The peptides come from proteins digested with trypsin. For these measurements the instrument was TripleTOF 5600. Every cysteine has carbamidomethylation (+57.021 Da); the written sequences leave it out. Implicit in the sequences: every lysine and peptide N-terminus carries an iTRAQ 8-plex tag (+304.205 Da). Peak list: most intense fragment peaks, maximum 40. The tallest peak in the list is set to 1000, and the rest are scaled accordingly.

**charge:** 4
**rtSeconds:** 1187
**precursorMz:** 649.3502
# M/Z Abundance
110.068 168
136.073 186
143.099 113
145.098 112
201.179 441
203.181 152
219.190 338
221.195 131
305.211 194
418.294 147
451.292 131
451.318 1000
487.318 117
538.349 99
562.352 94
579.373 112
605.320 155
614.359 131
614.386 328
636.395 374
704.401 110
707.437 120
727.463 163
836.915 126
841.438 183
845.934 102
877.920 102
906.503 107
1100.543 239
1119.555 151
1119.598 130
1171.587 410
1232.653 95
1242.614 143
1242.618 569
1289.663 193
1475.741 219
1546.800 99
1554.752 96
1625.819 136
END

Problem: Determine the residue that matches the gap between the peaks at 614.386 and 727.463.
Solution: Between the peaks lies a gap of 113.077, matching leucine or isoleucine (L/I), for which the residue mass is 113.084.

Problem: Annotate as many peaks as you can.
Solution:
m/z 451.318: y1+ +K
m/z 614.386: y2+ +Y
m/z 727.463: y3+ +L
m/z 605.320: b3+ +GQD
m/z 704.401: b4+ +V
m/z 841.438: b5+ +H
m/z 1100.543: b7+ +MQ
m/z 1171.587: b8+ +A
m/z 1242.618: b9+ +A
m/z 1554.752: b12+ +PSQ
m/z 1625.819: b13+ +A
m/z 877.920: b14++ +E
m/z 110.068: H immonium
m/z 136.073: Y immonium
m/z 305.211: tag ion

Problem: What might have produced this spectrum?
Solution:
#1 GQDVHMQAAPSQAELLYK (secure, 99%)
Probable second peptide in the scan: TVGHAGYELGADASGVVAGGAK (4+, m/z 649.60): b3+ 562.352, y3+ 579.373, y4+ 636.395, y5+ 707.437, b9+ 1232.653, b12+ 1475.741